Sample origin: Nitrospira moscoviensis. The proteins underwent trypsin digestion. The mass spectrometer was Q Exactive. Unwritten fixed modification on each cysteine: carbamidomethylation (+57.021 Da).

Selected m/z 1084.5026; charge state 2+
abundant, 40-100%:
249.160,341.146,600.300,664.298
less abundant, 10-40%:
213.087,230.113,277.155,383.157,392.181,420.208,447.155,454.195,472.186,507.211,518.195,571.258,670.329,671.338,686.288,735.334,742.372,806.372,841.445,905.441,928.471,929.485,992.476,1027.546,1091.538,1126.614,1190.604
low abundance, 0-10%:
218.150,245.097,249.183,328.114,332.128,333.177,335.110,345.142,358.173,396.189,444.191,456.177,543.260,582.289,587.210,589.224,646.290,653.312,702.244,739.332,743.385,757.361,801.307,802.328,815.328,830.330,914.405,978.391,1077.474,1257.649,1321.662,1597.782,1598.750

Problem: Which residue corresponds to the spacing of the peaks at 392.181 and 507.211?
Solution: The gap amounts to 115.030; the matching residue is aspartate (D) at residue mass 115.027.

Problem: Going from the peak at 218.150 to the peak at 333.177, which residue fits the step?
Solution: Observed 115.027, residue mass 115.027, matched to aspartate (D).

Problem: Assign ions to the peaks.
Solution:
218.150  y2 +AK
333.177  y3 +D
420.208  y4 +S
664.298  y6 +PM(ox)
735.334  y7 +A
806.372  y8 +A
905.441  y9 +V
992.476  y10 +S
1091.538  y11 +V
1190.604  y12 +V
1321.662  y13 +M
277.155  b2 +YL
392.181  b3 +D
507.211  b4 +D
978.391  b8
600.300  y6-CH4SO
646.290  y6-H2O
671.338  y7-CH4SO
742.372  y8-CH4SO
841.445  y9-CH4SO
928.471  y10-CH4SO
1027.546  y11-CH4SO
1126.614  y12-CH4SO
1257.649  y13-CH4SO
1597.782  y16-CH4SO
830.330  b7-NH3
249.160  a2
213.087  internal DP
245.097  internal PM(ox)
328.114  internal DDP
332.128  internal PM(ox)S
341.146  internal PDQ
447.155  internal PM(ox)SD
472.186  internal PDQM
518.195  internal PM(ox)SDA
571.258  internal PDQMV
670.329  internal PDQMVV

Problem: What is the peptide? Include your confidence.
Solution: {"YLDDPDQMVVSVAAPM(ox)SDAK": "99%"}

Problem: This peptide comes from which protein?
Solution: Large ribosomal subunit protein bL25 (rplY, A0A0K2G7Z5), residues 172 to 191.